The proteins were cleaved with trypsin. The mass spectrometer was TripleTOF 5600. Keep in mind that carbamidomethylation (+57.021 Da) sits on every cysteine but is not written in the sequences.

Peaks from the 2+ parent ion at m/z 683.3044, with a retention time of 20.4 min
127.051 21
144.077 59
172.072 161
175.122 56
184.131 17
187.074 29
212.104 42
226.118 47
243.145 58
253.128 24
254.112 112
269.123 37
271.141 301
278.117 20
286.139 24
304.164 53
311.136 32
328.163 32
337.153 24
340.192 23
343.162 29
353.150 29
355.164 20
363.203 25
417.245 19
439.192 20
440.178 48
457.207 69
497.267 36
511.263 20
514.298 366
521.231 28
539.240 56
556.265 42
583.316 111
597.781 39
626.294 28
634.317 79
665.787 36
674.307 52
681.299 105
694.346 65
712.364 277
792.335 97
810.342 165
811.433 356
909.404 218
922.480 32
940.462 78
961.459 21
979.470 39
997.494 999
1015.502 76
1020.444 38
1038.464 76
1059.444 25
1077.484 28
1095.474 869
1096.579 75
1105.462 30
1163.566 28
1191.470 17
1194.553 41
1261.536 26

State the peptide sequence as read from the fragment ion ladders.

For precursor m/z 683.3044 and charge 2+: neutral mass 1364.594 Da.

y ladder (C-terminus first), start = water + proton (19.018):
y1 175.122: +156.104 = R
y2 304.164: +129.042 = E
y3 417.245: +113.081 = L/I
y4 514.298: +97.053 = P
y5 681.299: +167.001 = S(+79.97)
y6 810.342: +129.043 = E
y7 909.404: +99.062 = V
y8 1038.464: +129.060 = E
y9 1095.474: +57.010 = G
y10 1194.553: +99.079 = V
Last y ion to whole peptide (MH+): 171.05 = possibly G + N

Start at 1.007 (a proton) and follow the b series from the N-terminus:
b2 172.072: +171.065 = possibly G + N
b3 271.141: +99.069 = V
b4 328.163: +57.022 = G
b5 457.207: +129.044 = E
b6 556.265: +99.058 = V
b? 1191.470: +635.205 = residues not identified by this step
From the last b ion up to MH+ less water: 156.12 = R

From these steps alone: <171.065>VGEVES[+79.9663]PLER. Mass does not tell L from I, so L stands for either.

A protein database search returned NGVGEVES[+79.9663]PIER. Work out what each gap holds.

- NG: calculated 171.064, observed 171.065
Calculated mass 1364.597 Da; observed 1364.594 Da.

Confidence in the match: almost certain, 99%
Fragment annotation: {"144.08": "a2", "172.07": "b2", "175.12": "y1", "187.07": "int(GE)", "243.15": "a3", "253.13": "b3-H2O", "254.11": "b3-NH3", "271.14": "b3", "286.14": "int(VGE)", "304.16": "y2", "311.14": "b4-NH3", "328.16": "b4", "343.16": "int(GVGE)", "417.25": "y3", "439.19": "b5-H2O", "440.18": "b5-NH3", "457.21": "b5", "497.27": "y4-NH3", "514.30": "y4", "539.24": "b6-NH3", "556.27": "b6", "583.32": "y5-H3PO4", "597.78": "y10++", "626.29": "y11++", "634.32": "parent-H3PO4++", "674.31": "parent-H2O++", "681.30": "y5", "712.36": "y6-H3PO4", "792.34": "y6-H2O", "810.34": "y6", "811.43": "y7-H3PO4", "909.40": "y7", "940.46": "y8-H3PO4", "997.49": "y9-H3PO4", "1020.44": "y8-H2O", "1038.46": "y8", "1095.47": "y9", "1096.58": "y10-H3PO4", "1191.47": "b11", "1194.55": "y10"}